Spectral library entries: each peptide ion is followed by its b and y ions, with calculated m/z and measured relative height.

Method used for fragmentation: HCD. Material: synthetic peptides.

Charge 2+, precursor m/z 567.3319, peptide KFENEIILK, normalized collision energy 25
147.113	95 (y1)
260.197	100 (y2)
373.281	47 (y3)
381.195	2 (b6^2+)
437.737	2 (b7^2+)
486.365	28 (y4)
519.256	36 (b4)
615.408	47 (y5)
648.299	21 (b5)
761.383	59 (b6)
874.467	94 (b7)
987.551	72 (b8)
1005.562	2 (y8)

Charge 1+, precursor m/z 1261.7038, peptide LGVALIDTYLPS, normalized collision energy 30
171.113	3 (b2)
203.103	14 (y2)
270.181	14 (b3)
316.187	4 (y3)
341.218	71 (b4)
454.302	100 (b5)
567.386	36 (b6)
682.413	18 (b7)
783.461	21 (b8)
946.524	37 (b9)
1059.609	6 (b10)

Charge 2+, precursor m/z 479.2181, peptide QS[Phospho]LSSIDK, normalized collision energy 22
147.113	24 (y1)
262.140	54 (y2)
296.064	7 (b2)
331.690	3 (y6^2+)
375.224	21 (y3)
409.148	3 (b3)
462.256	64 (y4)
496.180	2 (b4)
549.288	100 (y5)
662.372	18 (y6)
811.323	3 (b7)
829.370	13 (y7)

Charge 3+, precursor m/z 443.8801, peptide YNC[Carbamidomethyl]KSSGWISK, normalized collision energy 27
147.113	17 (y1)
174.118	1 (y3^2+)
234.145	40 (y2)
267.158	2 (y4^2+)
278.114	14 (b2)
283.623	1 (b4^2+)
295.668	2 (y5^2+)
327.139	1 (b5^2+)
347.229	25 (y3)
438.144	2 (b3)
446.748	8 (y8^2+)
492.206	2 (b8^2+)
526.763	66 (y9^2+)
533.308	8 (y4)
583.785	100 (y10^2+)
590.330	18 (y5)
653.271	1 (b5)
677.362	16 (y6)
764.394	30 (y7)
797.325	2 (b7)
892.489	10 (y8)
983.404	3 (b8)

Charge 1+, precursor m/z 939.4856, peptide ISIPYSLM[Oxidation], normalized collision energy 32
166.053	40 (y1)
201.123	7 (b2)
279.137	18 (y2)
366.169	21 (y3)
529.233	6 (y4)
574.324	4 (b5)
626.285	100 (y5)
661.356	3 (b6)
739.370	7 (y6)

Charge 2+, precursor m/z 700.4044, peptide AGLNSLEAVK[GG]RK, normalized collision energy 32
129.066	3 (b2)
147.113	14 (y1)
242.150	18 (b3)
303.214	13 (y2)
356.193	16 (b4)
422.754	4 (y6^2+)
443.225	13 (b5)
479.296	5 (y7^2+)
522.812	23 (y8^2+)
545.352	25 (y3)
556.309	8 (b6)
579.833	44 (y9^2+)
627.352	6 (b11^2+)
636.375	22 (y10^2+)
644.420	24 (y4)
664.886	20 (y11^2+)
715.457	68 (y5)
756.389	4 (b8)
844.500	100 (y6)
957.584	47 (y7)
1044.616	57 (y8)
1158.659	31 (y9)

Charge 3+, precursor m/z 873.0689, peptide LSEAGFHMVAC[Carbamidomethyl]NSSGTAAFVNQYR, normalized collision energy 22
175.119	10 (y1)
338.182	12 (y2)
401.203	10 (b4)
580.284	43 (y4)
659.289	8 (b12^2+)
679.352	55 (y5)
702.805	32 (b13^2+)
746.321	18 (b14^2+)
774.832	8 (b15^2+)
823.373	20 (y15^2+)
825.356	40 (b16^2+)
826.421	98 (y6)
860.875	48 (b17^2+)
896.393	45 (b18^2+)
897.458	100 (y7)
968.495	43 (y8)
969.927	22 (b19^2+)
972.461	12 (b9)
1019.461	20 (b20^2+)
1069.542	10 (y9)
1126.564	35 (y10)
1140.512	10 (b22^2+)
1222.044	10 (b23^2+)

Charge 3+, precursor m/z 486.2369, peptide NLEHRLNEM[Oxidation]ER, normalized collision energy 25
228.134	11 (b2)
357.177	3 (b3)
482.237	8 (y7^2+)
550.767	42 (y8^2+)
615.288	100 (y9^2+)
671.830	8 (y10^2+)

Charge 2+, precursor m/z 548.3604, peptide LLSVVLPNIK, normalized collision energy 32
147.113	2 (y1)
227.175	42 (b2)
260.197	3 (y2)
314.207	14 (b3)
374.240	3 (y3)
413.276	2 (b4)
471.293	100 (y4)
512.344	2 (b5)
584.377	33 (y5)
683.445	54 (y6)
782.513	15 (y7)
869.545	94 (y8)
982.630	6 (y9)

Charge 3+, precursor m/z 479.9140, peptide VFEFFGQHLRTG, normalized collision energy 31
177.087	3 (y2)
247.144	37 (b2)
292.169	12 (y5^2+)
333.188	39 (y3)
356.198	3 (y6^2+)
376.187	7 (b3)
384.709	35 (y7^2+)
446.272	45 (y4)
458.243	88 (y8^2+)
523.255	6 (b4)
531.778	100 (y9^2+)
583.331	64 (y5)
596.299	87 (y10^2+)
669.833	71 (y11^2+)
670.324	52 (b5)
711.390	14 (y6)
768.411	84 (y7)
915.480	47 (y8)
1062.548	23 (y9)
1191.591	2 (y10)

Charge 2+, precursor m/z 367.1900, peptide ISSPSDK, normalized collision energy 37
147.113	78 (y1)
201.123	23 (b2)
223.616	5 (y4^2+)
262.140	56 (y2)
349.172	46 (y3)
446.225	100 (y4)
533.257	20 (y5)
620.289	28 (y6)

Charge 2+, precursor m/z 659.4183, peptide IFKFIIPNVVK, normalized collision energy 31
147.113	29 (y1)
246.181	13 (y2)
261.160	22 (b2)
345.250	3 (y3)
389.255	17 (b3)
459.293	2 (y4)
487.297	4 (b8^2+)
529.342	89 (y9^2+)
536.323	37 (b4)
536.831	2 (b9^2+)
556.345	88 (y5)
602.876	23 (y10^2+)
649.407	14 (b5)
669.429	42 (y6)
762.491	11 (b6)
782.513	59 (y7)
929.582	100 (y8)
973.587	3 (b8)
1057.677	32 (y9)
1072.655	4 (b9)
1171.724	3 (b10)
1204.745	2 (y10)

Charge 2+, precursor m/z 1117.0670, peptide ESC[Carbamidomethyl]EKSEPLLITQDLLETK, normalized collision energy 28
147.113	4 (y1)
248.160	25 (y2)
377.113	9 (b3)
377.203	11 (y3)
490.287	16 (y4)
506.155	13 (b4)
603.371	22 (y5)
634.250	12 (b5)
718.398	11 (y6)
721.282	12 (b6)
815.885	6 (b14^2+)
846.457	10 (y7)
850.325	58 (b7)
864.493	17 (y15^2+)
872.427	6 (b15^2+)
947.504	48 (y8)
993.490	3 (b17^2+)
1009.030	8 (y17^2+)
1052.546	12 (y18^2+)
1173.672	17 (y10)
1286.630	24 (b11)
1383.809	100 (y12)
1387.677	4 (b12)
1512.852	20 (y13)
1515.736	3 (b13)
1599.884	34 (y14)
1630.763	9 (b14)
1727.979	6 (y15)
1856.931	8 (b16)
1985.974	3 (b17)

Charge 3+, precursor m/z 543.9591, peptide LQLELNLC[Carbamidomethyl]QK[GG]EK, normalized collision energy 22
147.113	2 (y1)
242.150	36 (b2)
276.155	3 (y2)
355.234	4 (b3)
403.695	5 (y5^2+)
460.237	8 (y6^2+)
484.277	4 (b4)
517.258	3 (y7^2+)
518.293	5 (y3)
573.800	7 (y8^2+)
597.361	4 (b5)
638.322	13 (y9^2+)
646.352	14 (y4)
694.864	100 (y10^2+)
711.404	12 (b6)
742.382	2 (b11^2+)
758.893	14 (y11^2+)
806.383	15 (y5)
824.488	4 (b7)
919.467	5 (y6)
1033.510	2 (y7)
1146.594	2 (y8)